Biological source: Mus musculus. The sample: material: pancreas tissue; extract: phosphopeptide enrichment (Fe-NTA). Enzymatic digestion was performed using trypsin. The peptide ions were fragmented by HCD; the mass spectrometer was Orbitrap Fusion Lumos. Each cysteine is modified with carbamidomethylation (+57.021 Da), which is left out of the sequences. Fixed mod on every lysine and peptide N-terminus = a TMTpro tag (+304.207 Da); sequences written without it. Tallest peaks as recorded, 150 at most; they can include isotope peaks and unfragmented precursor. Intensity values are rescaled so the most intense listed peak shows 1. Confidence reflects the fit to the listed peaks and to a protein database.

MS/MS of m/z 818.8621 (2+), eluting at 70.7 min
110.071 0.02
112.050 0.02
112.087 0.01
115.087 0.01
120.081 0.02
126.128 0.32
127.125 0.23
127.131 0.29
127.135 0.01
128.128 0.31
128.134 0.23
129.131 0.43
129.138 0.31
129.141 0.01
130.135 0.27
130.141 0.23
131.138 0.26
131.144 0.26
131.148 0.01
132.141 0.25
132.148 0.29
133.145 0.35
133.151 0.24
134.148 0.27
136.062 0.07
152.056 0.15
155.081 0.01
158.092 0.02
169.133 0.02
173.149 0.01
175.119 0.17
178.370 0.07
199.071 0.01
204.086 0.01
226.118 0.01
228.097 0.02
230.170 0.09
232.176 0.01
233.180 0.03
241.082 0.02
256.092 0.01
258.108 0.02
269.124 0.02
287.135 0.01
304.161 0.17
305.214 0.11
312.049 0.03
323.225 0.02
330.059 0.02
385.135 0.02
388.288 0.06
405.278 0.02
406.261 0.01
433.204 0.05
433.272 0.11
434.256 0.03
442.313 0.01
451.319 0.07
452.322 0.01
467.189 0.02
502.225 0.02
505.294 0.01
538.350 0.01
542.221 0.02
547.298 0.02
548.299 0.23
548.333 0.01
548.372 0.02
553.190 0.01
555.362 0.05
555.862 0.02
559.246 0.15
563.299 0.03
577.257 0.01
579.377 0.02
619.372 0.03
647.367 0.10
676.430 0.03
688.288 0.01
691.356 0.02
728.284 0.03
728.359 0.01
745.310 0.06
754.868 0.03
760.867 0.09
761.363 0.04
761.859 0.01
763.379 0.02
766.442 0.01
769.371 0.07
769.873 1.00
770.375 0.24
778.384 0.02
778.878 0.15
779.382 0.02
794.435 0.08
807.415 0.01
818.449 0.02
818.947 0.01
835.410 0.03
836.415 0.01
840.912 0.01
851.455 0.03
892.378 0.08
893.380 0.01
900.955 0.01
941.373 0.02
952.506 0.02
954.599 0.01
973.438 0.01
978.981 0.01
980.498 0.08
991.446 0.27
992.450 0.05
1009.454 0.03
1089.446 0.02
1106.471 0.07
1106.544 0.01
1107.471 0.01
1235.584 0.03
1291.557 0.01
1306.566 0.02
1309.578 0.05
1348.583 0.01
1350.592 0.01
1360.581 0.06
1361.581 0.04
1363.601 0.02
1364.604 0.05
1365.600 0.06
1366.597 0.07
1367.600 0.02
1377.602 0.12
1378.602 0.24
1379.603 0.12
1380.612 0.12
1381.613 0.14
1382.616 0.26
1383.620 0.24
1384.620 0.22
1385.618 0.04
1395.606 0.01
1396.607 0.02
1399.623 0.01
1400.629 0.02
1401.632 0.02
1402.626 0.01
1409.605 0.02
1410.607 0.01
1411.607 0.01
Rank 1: QDVFGEGS[+79.9663]EER
Probability correct: 99%
PTMs: phosphorylation on S8 | Elemental formula: C59[13C]7H103N16[15N]2O28P | Calculated monoisotopic mass: 1635.7102 Da | Precursor error: -0.4 ppm | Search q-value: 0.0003 | Order not fixed by the main ion series: G7-S8
Ions assigned: 112.087 -> imm. R-17; 120.081 -> imm. F; 126.128 -> reporter; 127.125 -> reporter; 127.131 -> reporter; 127.135 -> reporter; 128.128 -> reporter; 128.134 -> reporter; 129.131 -> reporter; 129.138 -> reporter; 129.141 -> reporter; 130.135 -> reporter; 130.141 -> reporter; 131.138 -> reporter; 131.144 -> reporter; 131.148 -> reporter; 132.141 -> reporter; 132.148 -> reporter; 133.145 -> reporter; 133.151 -> reporter; 134.148 -> reporter; 158.092 -> y1-17; 175.119 -> y1; 287.135 -> y2-17; 304.161 -> y2; 305.214 -> whole tag; 405.278 -> a1; 433.204 -> y3; 433.272 -> b1; 502.225 -> y4-98; 548.299 -> b2; 559.246 -> y5-98; 619.372 -> a3; 647.367 -> b3; 688.288 -> y6-98; 745.310 -> y7-98; 766.442 -> a4; 769.873 -> precursor-98(2+); 770.375 -> precursor-98(2+) isotope; 794.435 -> b4; 851.455 -> b5; 892.378 -> y8-98; 893.380 -> y8-98 isotope; 952.506 -> a6; 980.498 -> b6; 991.446 -> y9-98; 992.450 -> y9-98 isotope; 1106.471 -> y10-98; 1106.544 -> b8-98; 1107.471 -> y10-98 isotope; 1235.584 -> b9-98